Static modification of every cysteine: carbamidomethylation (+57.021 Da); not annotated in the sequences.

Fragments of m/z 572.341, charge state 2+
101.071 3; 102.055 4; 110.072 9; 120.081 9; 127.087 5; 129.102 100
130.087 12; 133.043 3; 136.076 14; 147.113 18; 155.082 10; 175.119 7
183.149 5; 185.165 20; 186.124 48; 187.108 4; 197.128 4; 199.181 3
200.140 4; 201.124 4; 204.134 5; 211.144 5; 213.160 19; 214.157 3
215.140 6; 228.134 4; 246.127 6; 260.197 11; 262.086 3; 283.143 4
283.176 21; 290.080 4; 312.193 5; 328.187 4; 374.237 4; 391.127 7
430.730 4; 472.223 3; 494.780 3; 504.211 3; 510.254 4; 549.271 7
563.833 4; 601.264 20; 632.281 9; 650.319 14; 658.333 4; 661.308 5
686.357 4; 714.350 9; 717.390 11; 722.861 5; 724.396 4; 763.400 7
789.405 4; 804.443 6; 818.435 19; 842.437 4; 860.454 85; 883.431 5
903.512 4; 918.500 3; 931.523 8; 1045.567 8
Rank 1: VLITGANTGIGK, confident
Mods: none
Chemical formula: C50H90N14O16
Theoretical neutral mass: 1142.6659 Da
Cleavages seen: 6 of 11
Specificity: one end was not made by the enzyme
Fragment ions:
ion	m/z
y1-H2O	129.102
y1-NH3	130.087
y1	147.113
a2	185.165
y2-H2O	186.124
y2-NH3	187.108
y2	204.134
b2	213.160
y4	374.237
prec-NH3(2+)	563.833
y8	717.390
y9	818.435
y10	931.523

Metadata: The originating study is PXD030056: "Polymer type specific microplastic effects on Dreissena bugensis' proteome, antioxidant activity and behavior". Sampled organism(s): Dreissena rostriformis bugensis. The peptides come from proteins digested with trypsin. Instrument = Q Exactive HF-X.